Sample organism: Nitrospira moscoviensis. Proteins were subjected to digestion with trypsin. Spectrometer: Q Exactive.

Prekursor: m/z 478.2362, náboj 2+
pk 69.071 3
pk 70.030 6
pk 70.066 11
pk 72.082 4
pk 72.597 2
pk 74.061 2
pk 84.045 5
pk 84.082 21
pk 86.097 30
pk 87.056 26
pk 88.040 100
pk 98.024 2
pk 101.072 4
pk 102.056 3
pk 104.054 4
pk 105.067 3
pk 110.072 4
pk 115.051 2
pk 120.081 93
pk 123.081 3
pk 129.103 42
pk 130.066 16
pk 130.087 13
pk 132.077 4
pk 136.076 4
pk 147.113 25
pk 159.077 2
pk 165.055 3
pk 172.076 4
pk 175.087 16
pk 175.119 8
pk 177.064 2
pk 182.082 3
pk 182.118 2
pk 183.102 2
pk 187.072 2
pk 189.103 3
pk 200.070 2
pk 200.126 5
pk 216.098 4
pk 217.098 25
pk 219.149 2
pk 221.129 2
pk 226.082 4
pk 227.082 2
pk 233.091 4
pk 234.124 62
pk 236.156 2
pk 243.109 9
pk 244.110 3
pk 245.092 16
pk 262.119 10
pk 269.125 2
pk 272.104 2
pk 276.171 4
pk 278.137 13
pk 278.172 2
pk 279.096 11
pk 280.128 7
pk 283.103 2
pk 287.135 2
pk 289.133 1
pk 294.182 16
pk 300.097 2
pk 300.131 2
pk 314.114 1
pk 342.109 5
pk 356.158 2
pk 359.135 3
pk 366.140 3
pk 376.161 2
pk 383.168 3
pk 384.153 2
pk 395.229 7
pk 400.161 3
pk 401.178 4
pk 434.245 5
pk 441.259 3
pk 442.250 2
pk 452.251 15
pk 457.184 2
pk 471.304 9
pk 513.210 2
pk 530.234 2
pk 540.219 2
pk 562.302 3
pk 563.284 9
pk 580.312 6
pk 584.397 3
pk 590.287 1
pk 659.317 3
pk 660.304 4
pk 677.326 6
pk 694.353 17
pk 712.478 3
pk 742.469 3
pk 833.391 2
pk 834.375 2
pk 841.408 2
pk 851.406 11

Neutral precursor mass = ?
First m/z − 1.00728, then × 2: 954.458 Da.

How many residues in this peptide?
8 residues long.

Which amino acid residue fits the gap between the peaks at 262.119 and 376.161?
Gap: 114.042 | Match: asparagine (N) | Residue mass: 114.043

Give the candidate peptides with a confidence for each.
1. NFNQGTFK (0.99)

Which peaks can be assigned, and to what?
imm(F) 120.081, a2+ 234.124, y1-H2O+ 129.103, a1+ 87.056, y1+ 147.113, imm(K-NH3) 84.082, y6+ 694.353, b2-NH3+ 245.092, y2+ 294.182, y4+ 452.251, y1-NH3+ 130.087, b2+ 262.119, int(NQ) 243.109, y5-NH3+ 563.284, y3+ 395.229, y6-NH3+ 677.326, y5+ 580.312, y4-H2O+ 434.245, imm(Q-NH3) 84.045, imm(Q) 101.072, int(NQGT) 401.178, y2-H2O+ 276.171, b3-NH3+ 359.135, y5-H2O+ 562.302, b2-H2O+ 244.110, int(QGT-H2O) 269.125, imm(T) 74.061, int(GT) 159.077, int(NQG) 300.131, b3+ 376.161, int(QGT) 287.135

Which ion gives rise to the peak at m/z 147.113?
m/z 147.113: y1+, the last residue (K), charge 1+.